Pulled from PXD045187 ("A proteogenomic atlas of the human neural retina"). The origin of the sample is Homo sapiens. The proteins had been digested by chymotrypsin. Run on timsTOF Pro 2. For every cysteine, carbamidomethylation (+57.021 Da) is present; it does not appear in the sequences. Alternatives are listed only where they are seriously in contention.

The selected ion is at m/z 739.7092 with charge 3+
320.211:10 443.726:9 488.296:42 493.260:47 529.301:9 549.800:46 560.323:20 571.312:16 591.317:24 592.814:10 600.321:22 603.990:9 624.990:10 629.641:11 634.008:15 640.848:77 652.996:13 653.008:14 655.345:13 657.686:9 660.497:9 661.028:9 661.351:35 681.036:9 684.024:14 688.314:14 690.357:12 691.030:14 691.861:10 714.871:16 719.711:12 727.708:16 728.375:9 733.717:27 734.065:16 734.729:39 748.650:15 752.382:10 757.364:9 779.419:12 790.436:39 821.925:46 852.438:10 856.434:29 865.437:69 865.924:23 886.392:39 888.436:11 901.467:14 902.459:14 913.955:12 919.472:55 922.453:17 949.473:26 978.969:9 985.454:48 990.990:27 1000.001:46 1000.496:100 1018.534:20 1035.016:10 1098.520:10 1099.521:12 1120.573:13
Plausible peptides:
  GTREPDTEVITVEKSSPATSL - high
Mods: none
Monoisotopic mass: 2216.1172 Da
Cleavages seen: 12 of 20
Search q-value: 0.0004
Taxon: Homo sapiens
Measured neutral mass: 2216.106 Da
Assigned peaks:
- b12-H2O 2+, 640.848
- p-H2O 3+, 733.717
- b7, 757.364
- y8, 790.436
- b15 2+, 821.925
- b16-H2O 2+, 856.434
- b16 2+, 865.437
- b8, 886.392
- y9-H2O, 901.467
- y9-NH3, 902.459
- b17 2+, 913.955
- y9, 919.472
- b18 2+, 949.473
- b9, 985.454
- b19-H2O 2+, 990.990
- b19 2+, 1000.001
- y10-H2O, 1000.496
- y10, 1018.534
- b20-NH3 2+, 1035.016
- b10, 1098.520
- b10 isotope, 1099.521